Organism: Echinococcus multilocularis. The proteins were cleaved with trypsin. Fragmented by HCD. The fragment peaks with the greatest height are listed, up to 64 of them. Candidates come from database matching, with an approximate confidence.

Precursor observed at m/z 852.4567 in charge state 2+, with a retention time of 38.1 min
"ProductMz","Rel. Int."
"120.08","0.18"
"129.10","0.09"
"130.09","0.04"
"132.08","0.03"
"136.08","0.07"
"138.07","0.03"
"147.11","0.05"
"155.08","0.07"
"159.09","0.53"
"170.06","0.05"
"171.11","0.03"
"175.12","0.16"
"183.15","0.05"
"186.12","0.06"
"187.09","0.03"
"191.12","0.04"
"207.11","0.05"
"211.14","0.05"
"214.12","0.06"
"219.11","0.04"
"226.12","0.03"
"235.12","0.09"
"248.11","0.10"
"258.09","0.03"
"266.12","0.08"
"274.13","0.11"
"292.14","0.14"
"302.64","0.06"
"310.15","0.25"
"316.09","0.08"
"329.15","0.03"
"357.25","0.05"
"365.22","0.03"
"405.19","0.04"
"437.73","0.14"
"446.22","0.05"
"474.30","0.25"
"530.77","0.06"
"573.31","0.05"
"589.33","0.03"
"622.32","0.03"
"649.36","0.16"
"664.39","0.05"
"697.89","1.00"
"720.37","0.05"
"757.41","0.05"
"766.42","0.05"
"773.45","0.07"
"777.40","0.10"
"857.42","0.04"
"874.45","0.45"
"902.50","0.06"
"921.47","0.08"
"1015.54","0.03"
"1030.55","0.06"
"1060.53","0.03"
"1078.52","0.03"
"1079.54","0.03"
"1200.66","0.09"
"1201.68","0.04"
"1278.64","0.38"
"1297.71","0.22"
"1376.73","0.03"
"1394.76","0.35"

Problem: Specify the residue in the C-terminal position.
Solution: R, arginine.

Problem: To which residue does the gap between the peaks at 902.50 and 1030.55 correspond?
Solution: The step is 128.05; glutamine (Q) has residue mass 128.06 and matches it.

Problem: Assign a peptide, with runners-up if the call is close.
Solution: ATHPPGLQEAIDSLVR
Assignment confidence: very strong

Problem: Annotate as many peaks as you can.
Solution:
ion	m/z
y1	175.12
y4	474.30
y5	589.33
y7	773.45
y8	902.50
y9	1030.55
y11	1200.66
y12	1297.71
y12^2+	649.36
y13	1394.76
y13^2+	697.89
y14^2+	766.42
b3	310.15
y14-H2O^2+	757.41
b2-H2O	155.08
b3-H2O	292.14
int. GL	171.11
int. HP	235.12
int. QEA	329.15
int. PPGL	365.22
int. PPGLQE	622.32

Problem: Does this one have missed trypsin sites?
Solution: Zero missed sites.

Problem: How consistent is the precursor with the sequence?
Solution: The deviation from the calculated m/z of 852.4574 is -0.8 ppm.

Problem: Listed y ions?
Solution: y1, y4, y5, y7, y8, y9, y11, y12, y13 and y14.